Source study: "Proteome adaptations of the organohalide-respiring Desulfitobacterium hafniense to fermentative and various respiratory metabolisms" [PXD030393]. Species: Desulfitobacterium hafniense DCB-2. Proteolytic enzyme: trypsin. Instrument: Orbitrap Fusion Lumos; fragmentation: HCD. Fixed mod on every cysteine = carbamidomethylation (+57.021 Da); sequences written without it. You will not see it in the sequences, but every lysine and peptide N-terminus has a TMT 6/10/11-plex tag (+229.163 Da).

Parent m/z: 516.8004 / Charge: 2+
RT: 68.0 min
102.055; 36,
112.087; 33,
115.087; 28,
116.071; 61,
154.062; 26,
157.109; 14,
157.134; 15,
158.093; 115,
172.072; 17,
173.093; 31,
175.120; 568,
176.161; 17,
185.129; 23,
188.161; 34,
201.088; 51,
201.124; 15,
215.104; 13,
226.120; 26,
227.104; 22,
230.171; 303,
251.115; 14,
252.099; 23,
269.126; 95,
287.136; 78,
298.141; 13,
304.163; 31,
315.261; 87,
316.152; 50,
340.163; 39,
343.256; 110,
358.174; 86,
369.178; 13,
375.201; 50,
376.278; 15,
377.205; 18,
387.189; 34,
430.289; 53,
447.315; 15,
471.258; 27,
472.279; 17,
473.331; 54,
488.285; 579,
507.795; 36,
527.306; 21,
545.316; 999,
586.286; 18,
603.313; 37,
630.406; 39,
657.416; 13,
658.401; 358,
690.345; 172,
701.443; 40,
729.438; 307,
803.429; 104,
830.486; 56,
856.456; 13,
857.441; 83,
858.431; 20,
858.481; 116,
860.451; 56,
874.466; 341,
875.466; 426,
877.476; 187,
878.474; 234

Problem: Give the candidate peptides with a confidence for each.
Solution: LSDIAER, 0.99

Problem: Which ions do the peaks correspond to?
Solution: b3 (545.316); y4 (488.285); y1 (175.120); b4 (658.401); b5 (729.438); whole tag (230.171); y6 (690.345); b6 (858.481); y1-NH3 (158.093); b1 (343.256); a1 (315.261); y3-NH3 (358.174); y2-NH3 (287.136); a6 (830.486); b2 (430.289); int AE (201.088); int SDI (316.152); y3 (375.201); a5 (701.443); a4 (630.406); y5 (603.313); imm. E (102.055); p-H2O^2 (507.795); int SDIA (387.189); imm. R-NH3 (112.087); y2 (304.163); int AE-CO (173.093); y4-NH3 (471.258); int IA (185.129); b3-H2O (527.306); y5-NH3 (586.286); int IA-CO (157.134); y1-H2O (157.109); int SDI-H2O (298.141)